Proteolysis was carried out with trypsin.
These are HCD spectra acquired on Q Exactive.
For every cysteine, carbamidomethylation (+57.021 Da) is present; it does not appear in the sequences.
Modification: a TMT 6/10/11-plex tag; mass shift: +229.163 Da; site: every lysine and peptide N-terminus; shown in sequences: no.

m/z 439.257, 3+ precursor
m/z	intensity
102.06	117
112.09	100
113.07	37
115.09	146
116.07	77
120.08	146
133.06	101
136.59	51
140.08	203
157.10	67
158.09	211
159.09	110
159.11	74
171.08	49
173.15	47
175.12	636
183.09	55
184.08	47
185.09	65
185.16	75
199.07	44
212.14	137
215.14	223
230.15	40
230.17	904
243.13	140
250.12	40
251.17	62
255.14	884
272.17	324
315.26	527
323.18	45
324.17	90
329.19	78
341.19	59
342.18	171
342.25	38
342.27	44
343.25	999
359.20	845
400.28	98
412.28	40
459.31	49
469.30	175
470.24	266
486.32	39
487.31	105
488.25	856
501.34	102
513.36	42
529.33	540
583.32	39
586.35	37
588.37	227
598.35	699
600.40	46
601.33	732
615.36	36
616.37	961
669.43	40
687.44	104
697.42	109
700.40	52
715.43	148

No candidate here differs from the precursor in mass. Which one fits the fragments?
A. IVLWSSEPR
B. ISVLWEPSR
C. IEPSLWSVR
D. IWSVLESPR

It's D: IWSVLESPR. Matched b and y ions by option: 5 for A, 4 for B, 2 for C and 11 for D.

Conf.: 99%
Marked peaks: 343.25 [b1+], 616.37 [b3+], 230.17 [intact tag], 255.14 [y2-NH3+], 488.25 [y4+], 359.20 [y3+], 601.33 [y5+], 598.35 [b3-H2O+], 175.12 [y1+], 529.33 [b2+], 315.26 [a1+], 272.17 [y2+], 470.24 [y4-H2O+], 588.37 [a3+], 215.14 [internal-LE-CO], 158.09 [y1-NH3+], 342.18 [y3-NH3+], 715.43 [b4+], 243.13 [internal-LE], 102.06 [Imm-E], 159.09 [Imm-W], 697.42 [b4-H2O+], 687.44 [a4+], 501.34 [a2+], 112.09 [Imm-R-NH3], 157.10 [internal-SP-CO], 185.09 [internal-SP], 341.19 [y3-H2O+], 700.40 [y6+], 136.59 [y2++], 583.32 [y5-H2O+]